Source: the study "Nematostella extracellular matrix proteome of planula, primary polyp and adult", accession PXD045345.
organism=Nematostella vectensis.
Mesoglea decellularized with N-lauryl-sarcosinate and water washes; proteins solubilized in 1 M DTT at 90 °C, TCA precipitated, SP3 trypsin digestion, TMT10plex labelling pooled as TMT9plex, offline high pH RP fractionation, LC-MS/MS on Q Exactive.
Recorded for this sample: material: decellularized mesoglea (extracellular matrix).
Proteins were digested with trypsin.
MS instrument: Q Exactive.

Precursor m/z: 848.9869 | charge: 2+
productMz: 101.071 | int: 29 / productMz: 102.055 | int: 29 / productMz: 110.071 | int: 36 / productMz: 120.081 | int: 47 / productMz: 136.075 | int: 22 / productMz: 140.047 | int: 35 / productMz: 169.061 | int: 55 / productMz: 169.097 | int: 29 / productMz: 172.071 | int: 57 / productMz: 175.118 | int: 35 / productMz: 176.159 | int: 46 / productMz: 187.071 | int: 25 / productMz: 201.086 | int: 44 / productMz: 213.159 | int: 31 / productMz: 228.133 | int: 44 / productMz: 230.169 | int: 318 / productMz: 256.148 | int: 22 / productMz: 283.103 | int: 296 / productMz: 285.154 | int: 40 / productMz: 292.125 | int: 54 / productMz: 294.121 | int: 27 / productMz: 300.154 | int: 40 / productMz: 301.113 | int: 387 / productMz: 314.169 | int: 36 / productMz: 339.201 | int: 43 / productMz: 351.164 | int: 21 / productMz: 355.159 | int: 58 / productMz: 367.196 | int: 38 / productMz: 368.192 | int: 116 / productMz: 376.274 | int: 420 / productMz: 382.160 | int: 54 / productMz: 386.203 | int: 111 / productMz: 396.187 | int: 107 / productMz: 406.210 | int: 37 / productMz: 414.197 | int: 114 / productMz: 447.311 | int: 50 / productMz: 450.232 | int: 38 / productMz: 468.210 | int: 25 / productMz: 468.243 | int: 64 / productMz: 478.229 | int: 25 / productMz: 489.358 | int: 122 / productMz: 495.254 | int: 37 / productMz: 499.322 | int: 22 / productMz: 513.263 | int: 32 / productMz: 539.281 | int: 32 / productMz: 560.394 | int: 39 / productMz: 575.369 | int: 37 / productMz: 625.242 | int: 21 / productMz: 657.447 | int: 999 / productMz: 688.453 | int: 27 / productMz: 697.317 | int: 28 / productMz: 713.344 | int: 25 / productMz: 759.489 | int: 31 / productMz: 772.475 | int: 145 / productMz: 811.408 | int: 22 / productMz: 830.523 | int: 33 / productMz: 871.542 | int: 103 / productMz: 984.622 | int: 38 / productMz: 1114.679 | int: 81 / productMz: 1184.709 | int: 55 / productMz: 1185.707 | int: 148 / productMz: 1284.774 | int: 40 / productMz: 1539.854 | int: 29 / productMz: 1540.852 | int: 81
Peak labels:
a1+ 102.055
b2-H2O+ 169.061
int PA 169.097
int GN 172.071
b2+ 187.071
int AE 201.086
int LV 213.159
int NL 228.133
tag ion 230.169
b3-H2O+ 283.103
int GNL 285.154
int VAE 300.154
b3+ 301.113
int AEI 314.169
y1+ 376.274
a4+ 386.203
b4-H2O+ 396.187
b4+ 414.197
y2+ 489.358
b5-H2O+ 495.254
b5+ 513.263
y3+ 560.394
y4+ 657.447
b7+ 713.344
y5+ 772.475
y6+ 871.542
y7+ 984.622
y9+ 1184.709
Match: EGNLVAEIVDPALK[+229.1629] (99%)
Modified residues: a TMT 6/10/11-plex tag on K14
Elemental formula: C73[13C]4H130N17[15N]O24
Mass error: -1.0 ppm
Share of listed intensity explained: 71%
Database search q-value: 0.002
Taxon: Nematostella vectensis
Measured neutral mass: 1695.959 Da
Residues whose order the peaks leave open: E1-G2, A6-E7